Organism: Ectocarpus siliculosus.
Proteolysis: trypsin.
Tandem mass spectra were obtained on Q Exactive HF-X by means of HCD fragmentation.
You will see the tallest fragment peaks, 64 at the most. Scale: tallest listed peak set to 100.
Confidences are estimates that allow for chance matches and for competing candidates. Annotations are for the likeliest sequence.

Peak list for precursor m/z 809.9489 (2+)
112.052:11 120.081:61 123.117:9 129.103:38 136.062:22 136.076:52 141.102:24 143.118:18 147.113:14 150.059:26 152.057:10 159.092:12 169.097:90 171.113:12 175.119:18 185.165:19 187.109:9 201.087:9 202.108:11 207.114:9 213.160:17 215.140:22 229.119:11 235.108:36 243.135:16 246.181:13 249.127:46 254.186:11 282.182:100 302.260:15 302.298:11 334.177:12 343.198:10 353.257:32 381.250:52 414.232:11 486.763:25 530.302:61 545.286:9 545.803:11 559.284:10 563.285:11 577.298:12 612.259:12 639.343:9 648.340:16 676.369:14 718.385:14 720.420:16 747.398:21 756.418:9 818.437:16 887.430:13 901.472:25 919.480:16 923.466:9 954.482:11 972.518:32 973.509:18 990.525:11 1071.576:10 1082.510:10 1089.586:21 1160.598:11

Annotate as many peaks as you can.
y1 +M = 150.059; y2 +V = 249.127; y5 +PAL = 530.302; b2 +YA = 235.108; b3 +V = 334.177; b6 +ASA = 563.285; b7 +L = 676.369; b8 +A = 747.398; b9 +A = 818.437; b10 +T = 919.480; b11 +A = 990.525; b12 +V = 1089.586; b10-18 = 901.472; b11-18 = 972.518; b12-18 = 1071.576; a2 = 207.114; internal-PAL = 282.182; internal-ASAL = 343.198; internal-VPAL = 381.250; imm. Y = 136.076

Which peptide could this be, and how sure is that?
YAVASALAATAVPALVM
Posterior probability: 99%

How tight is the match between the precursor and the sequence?
The m/z should be 809.9473 in theory, so the error is +2.0 ppm.

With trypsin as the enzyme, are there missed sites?
There are none.

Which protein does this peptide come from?
Large ribosomal subunit protein uL4 C-terminal domain-containing protein (Esi_0454_0002, D7G1N6), residues 120 to 136.